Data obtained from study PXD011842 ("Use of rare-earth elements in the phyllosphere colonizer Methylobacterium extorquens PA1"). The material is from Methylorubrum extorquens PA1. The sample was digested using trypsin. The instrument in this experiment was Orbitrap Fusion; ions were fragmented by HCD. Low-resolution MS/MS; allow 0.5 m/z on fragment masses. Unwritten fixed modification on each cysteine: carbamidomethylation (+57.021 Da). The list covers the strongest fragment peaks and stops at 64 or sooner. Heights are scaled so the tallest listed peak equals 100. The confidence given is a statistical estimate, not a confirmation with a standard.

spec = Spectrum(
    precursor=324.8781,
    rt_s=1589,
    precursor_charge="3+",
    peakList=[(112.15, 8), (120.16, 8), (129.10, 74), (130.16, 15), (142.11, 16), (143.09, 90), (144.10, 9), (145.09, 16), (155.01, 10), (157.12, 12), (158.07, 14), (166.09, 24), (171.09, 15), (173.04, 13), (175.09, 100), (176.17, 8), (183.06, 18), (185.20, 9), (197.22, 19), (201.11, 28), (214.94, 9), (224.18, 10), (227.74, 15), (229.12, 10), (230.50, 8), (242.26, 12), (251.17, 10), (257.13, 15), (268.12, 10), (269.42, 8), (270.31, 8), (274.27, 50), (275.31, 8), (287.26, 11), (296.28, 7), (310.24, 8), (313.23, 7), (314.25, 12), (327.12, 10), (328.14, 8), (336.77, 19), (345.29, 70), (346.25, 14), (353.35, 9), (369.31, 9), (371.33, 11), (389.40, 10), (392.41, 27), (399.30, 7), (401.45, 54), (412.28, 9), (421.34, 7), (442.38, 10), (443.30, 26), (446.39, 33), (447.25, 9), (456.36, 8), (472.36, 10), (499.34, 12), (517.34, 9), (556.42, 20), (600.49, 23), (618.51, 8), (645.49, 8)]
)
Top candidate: IKLTATAVR
Reliability: secure, 99%
Elemental formula: C43H81N13O12
Calculated mass: 971.6128 Da
Bond coverage: 7 of 8
Stretches of unproven order: I1-K2
Assignments: y1-H2O 157.12, y1 175.09, b2 242.26, y2 274.27, y3 345.29, y8-H2O++ 421.34, y4 446.39, y4 isotope 447.25, b4 456.36, y5 517.34, y6 618.51